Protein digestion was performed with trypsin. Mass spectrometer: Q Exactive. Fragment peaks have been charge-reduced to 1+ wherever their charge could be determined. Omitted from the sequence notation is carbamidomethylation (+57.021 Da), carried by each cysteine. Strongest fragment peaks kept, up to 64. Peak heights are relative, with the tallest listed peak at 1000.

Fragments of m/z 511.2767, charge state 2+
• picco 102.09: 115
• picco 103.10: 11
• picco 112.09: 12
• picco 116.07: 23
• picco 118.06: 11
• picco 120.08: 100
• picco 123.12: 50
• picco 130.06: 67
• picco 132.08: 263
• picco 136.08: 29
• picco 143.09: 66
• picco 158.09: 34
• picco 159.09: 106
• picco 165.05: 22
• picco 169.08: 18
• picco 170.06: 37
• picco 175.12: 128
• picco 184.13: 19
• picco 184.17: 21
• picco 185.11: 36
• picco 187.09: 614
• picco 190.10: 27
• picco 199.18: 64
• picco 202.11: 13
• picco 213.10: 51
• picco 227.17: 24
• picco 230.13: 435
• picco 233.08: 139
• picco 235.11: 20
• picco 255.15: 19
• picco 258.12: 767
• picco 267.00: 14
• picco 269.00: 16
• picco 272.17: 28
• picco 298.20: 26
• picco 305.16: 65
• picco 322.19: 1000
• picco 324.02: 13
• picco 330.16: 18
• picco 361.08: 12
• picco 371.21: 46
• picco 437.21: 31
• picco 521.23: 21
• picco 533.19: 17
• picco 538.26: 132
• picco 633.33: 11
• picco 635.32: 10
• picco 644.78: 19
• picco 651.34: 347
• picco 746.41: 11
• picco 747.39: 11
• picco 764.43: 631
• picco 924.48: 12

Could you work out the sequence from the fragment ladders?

A precursor at m/z 511.2767 with charge 2+ means a neutral mass of 1020.539 Da.

The y series goes from the C-terminus, and its starting value is water plus a proton (19.018):
y1 175.12: +156.10 = R
y2 322.19: +147.07 = F
y3 437.21: +115.02 = D
y4 538.26: +101.05 = T
y5 651.34: +113.08 = L/I
y6 764.43: +113.09 = L/I
Last y ion to MH+: 257.12 = possibly A + W, or E + Q (order not shown)

The b ions, taken from the N-terminus, build up from a proton (1.007):
b2 258.12: +257.11 = possibly A + W, or E + Q (order not shown)
b3 371.21: +113.09 = L/I

Result: [257.11 Da]LLTDFR, incomplete where a mass is shown. L = Leu or Ile.

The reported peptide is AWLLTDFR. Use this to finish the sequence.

257.11 = AW (calculated 257.116)
Its calculated mass is 1020.539 Da, and the precursor gives 1020.539.

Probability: 0.99
Fragment annotation:
* 175.12 = y1
* 322.19 = y2
* 437.21 = y3
* 538.26 = y4
* 651.34 = y5
* 764.43 = y6
* 258.12 = b2
* 371.21 = b3
* 158.09 = y1-NH3
* 305.16 = y2-NH3
* 521.23 = y4-NH3
* 633.33 = y5-H2O
* 230.13 = a2
* 199.18 = int(LL-CO)
* 227.17 = int(LL)
* 330.16 = int(LTD)
* 112.09 = immonium R-NH3
* 120.08 = immonium F
* 159.09 = immonium W